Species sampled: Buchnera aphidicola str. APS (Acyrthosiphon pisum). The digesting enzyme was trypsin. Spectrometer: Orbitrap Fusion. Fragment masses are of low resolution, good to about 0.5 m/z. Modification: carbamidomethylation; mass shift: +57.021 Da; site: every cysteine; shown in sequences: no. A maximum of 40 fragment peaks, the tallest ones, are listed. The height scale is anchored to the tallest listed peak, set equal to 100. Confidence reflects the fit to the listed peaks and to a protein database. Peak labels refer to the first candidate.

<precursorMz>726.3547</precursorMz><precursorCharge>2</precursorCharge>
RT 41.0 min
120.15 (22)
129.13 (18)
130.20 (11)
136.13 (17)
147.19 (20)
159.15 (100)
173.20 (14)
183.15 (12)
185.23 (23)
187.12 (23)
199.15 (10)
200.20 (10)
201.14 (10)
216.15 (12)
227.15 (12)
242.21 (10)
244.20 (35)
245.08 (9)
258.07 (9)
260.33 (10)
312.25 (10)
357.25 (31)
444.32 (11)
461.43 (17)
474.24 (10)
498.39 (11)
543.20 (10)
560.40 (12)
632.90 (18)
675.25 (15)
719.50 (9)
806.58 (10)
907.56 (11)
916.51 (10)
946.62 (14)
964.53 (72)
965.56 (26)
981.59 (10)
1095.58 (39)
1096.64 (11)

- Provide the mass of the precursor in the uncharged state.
  The neutral mass is 1450.695 Da, from (m/z − 1.00728) × 2.

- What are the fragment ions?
  147.19 y1 +K
260.33 y2 +I
461.43 y4 +NS
560.40 y5 +V
806.58 y7 +MD
907.56 y8 +T
964.53 y9 +G
1095.58 y10 +M
357.25 b3 +LGW
129.13 y1-H2O
242.21 y2-H2O
444.32 y4-NH3
159.15 imm W
965.56 y9 isotope
1096.64 y10 isotope

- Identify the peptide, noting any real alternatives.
  LGWMGTMDVNSIK
Est. probability: 99%
Other possibilities: nothing close